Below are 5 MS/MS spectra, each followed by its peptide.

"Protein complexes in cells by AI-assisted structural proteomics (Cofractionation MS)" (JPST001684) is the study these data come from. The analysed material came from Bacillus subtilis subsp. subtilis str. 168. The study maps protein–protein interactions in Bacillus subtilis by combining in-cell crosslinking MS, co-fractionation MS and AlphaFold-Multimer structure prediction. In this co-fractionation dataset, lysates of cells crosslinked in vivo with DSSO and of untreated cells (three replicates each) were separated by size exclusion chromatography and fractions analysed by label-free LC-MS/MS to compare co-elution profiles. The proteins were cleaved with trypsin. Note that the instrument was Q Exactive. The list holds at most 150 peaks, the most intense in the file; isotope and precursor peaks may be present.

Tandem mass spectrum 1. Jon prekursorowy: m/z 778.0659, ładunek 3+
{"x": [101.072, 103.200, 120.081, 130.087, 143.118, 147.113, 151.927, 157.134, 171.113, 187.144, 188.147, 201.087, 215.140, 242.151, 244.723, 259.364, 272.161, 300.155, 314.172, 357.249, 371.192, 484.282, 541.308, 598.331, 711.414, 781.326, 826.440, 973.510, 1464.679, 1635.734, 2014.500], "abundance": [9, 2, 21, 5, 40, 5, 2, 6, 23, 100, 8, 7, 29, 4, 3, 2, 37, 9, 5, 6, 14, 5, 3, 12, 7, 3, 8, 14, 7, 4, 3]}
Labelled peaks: 147.11: y(1)+ +K, 484.28: y(4)+ +HSL, 541.31: y(5)+ +G, 598.33: y(6)+ +G, 711.41: y(7)+ +L, 826.44: y(8)+ +D, 973.51: y(9)+ +F, 1464.68: y(13)+, 215.14: b(2)+ +TL, 272.16: b(3)+ +G, 130.09: y(1)-NH3+, 187.14: a(2)+, 143.12: internal LG-CO, 171.11: internal LG, 201.09: internal EA, 242.15: internal AIG, 300.16: internal GIE, 314.17: internal IEA, 371.19: internal GIEA, 120.08: Imm-F, 188.15: a(2)+ isotope
Peptide call: TLGIEAIGIDDNFFDLGGHSLK
Assignment confidence: 0.90
Chemical formula: C105H162N26O34 | Calculated mass: 2331.1747 Da | From protein: Surfactin synthase subunit 2 (srfAB, Q04747) | Protein's organism: Bacillus subtilis | Neutral mass: 2331.176 Da

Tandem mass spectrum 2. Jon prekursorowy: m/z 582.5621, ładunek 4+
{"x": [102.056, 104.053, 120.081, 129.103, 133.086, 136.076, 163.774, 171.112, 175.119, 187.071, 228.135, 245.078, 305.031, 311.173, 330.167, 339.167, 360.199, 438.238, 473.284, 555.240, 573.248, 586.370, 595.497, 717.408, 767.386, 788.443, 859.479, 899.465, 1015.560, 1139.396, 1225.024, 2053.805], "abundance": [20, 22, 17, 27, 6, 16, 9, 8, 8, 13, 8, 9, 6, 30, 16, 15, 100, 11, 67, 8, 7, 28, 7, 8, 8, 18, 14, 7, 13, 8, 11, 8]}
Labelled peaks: 175.12: y(1)+ +R, 360.20: y(4)+ +GAG, 473.28: y(5)+ +L, 586.37: y(6)+ +L, 717.41: y(7)+ +M, 788.44: y(8)+ +A, 859.48: y(9)+ +A, 1015.56: y(11)+ +GV, 339.17: b(4)-H2O+, 438.24: b(5)-H2O+, 767.39: b(8)-H2O+, 102.06: a(1)+, 171.11: internal VA, 187.07: internal AD, 228.14: internal AGV, 245.08: internal DE, 330.17: internal SEI, 104.05: Imm-M
Peptide call: EAGVVSEIVADEIGVAAMLLGAGR
Assignment confidence: 0.90
Chemical formula: C100H171N27O34S | Calculated mass: 2326.2202 Da | From protein: Pyrimidine-nucleoside phosphorylase (pdp, P39142) | Protein's organism: Bacillus subtilis | Neutral mass: 2326.219 Da

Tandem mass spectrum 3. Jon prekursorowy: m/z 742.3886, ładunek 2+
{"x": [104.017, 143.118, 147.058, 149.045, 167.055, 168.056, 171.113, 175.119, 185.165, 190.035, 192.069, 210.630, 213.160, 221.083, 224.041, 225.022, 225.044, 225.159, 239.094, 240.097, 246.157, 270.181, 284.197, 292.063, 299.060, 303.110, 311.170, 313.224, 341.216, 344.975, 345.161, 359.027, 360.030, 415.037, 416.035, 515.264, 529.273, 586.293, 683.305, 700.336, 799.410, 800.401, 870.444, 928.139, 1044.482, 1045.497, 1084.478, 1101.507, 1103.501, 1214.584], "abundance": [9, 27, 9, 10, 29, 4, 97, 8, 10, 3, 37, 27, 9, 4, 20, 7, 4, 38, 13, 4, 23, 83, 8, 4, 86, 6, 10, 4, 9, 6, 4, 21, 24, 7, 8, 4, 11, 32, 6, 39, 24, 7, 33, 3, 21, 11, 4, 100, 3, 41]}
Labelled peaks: 175.12: y(1)+ +R, 246.16: y(2)+ +A, 529.27: y(5)+ +PGE, 586.29: y(6)+ +G, 700.34: y(7)+ +N, 799.41: y(8)+ +V, 870.44: y(9)+ +A, 1044.48: y(10)+ +C[+71.0371], 1101.51: y(11)+ +G, 1214.58: y(12)+ +L, 171.11: b(2)+ +VA, 270.18: b(3)+ +V, 683.31: y(7)-NH3+, 1084.48: y(11)-NH3+, 143.12: a(2)+, 185.17: internal VL-CO, 213.16: internal VL, 284.20: internal AVL, 303.11: internal GC[+71.0371]A, 341.22: internal AVLG, 345.16: internal LGC[+71.0371]
Peptide call: VAVLGC[+71.0371]AVNGPGEAR
Assignment confidence: 0.90
From protein: 4-hydroxy-3-methylbut-2-en-1-yl diphosphate synthase (flavodoxin) (ispG, P54482) | Protein's organism: Bacillus subtilis | Neutral mass: 1482.763 Da

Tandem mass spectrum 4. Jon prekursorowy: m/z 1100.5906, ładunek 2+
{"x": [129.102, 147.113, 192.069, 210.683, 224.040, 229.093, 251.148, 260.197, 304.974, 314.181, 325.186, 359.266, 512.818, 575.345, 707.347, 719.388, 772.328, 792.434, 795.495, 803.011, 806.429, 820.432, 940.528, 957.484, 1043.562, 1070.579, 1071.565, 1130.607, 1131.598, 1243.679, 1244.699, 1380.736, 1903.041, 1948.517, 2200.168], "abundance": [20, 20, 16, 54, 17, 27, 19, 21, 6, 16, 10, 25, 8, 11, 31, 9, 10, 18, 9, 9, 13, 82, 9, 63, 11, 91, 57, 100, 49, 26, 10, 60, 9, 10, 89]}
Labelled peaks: 147.11: y(1)+ +K, 260.20: y(2)+ +L, 359.27: y(3)+ +V, 575.35: y(5)+ +SE, 719.39: y(7)+ +GS, 806.43: y(8)+ +S, 1130.61: y(11)+ +PVQ, 1243.68: y(12)+ +L, 1380.74: y(13)+ +H, 1043.56: y(19)++, 229.09: b(3)+ +GGN, 707.35: b(7)+, 820.43: b(8)+ +I, 957.48: b(9)+ +H, 1070.58: b(10)+ +L, 129.10: y(1)-H2O+, 792.43: a(8)+, 2200.17: parent+, 251.15: internal HI, 325.19: internal PVQ
Peptide call: GGNLLDHIHLPVQSGSSEVLK
Assignment confidence: 0.99
Chemical formula: C96H158N28O31 | Calculated mass: 2199.1648 Da | From protein: tRNA-2-methylthio-N(6)-dimethylallyladenosine synthase (miaB, O31778) | Protein's organism: Bacillus subtilis | Neutral mass: 2199.167 Da

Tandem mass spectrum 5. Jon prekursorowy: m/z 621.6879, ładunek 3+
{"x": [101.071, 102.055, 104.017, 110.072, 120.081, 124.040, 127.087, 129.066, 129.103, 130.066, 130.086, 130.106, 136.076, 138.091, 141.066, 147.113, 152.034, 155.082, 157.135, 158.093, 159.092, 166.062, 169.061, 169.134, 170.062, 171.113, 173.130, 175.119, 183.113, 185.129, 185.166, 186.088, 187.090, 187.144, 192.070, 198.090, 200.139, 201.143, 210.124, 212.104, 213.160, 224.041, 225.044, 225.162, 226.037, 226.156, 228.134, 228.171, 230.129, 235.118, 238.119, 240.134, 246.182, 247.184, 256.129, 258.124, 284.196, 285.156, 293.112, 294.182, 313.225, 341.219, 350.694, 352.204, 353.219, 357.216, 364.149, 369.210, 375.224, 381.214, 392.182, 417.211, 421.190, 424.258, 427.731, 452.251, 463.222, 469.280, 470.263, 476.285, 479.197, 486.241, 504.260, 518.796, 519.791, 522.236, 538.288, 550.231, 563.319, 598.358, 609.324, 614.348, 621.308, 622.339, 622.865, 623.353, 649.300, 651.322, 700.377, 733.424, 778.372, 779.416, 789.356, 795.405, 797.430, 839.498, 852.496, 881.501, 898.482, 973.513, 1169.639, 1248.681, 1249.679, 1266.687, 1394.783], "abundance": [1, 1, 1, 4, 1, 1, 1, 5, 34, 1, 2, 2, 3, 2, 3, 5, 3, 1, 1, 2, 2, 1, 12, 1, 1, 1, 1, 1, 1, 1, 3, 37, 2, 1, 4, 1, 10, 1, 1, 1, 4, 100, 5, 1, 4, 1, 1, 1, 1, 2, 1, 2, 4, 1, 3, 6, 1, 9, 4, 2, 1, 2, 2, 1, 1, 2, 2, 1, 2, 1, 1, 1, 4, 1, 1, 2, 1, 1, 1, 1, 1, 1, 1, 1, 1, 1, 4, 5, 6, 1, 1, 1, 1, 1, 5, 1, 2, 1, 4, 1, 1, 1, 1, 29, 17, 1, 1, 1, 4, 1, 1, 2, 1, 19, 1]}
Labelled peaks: 175.12: y(1)+ +R, 470.26: y(8)++, 1266.69: y(11)+ +VID, 839.50: y(15)++, 186.09: b(2)+ +QG, 1248.68: y(11)-H2O+, 169.06: b(2)-NH3+, 101.07: a(1)+, 158.09: a(2)+, 110.07: Imm-H, 170.06: b(2)-NH3+ isotope, 187.09: b(2)+ isotope, 1249.68: y(11)-H2O+ isotope
Peptide call: QGAKIVVIDVHKNQTGR
Assignment confidence: 0.85
Chemical formula: C80H139N27O24 | Calculated mass: 1862.0486 Da | Neutral mass: 1862.042 Da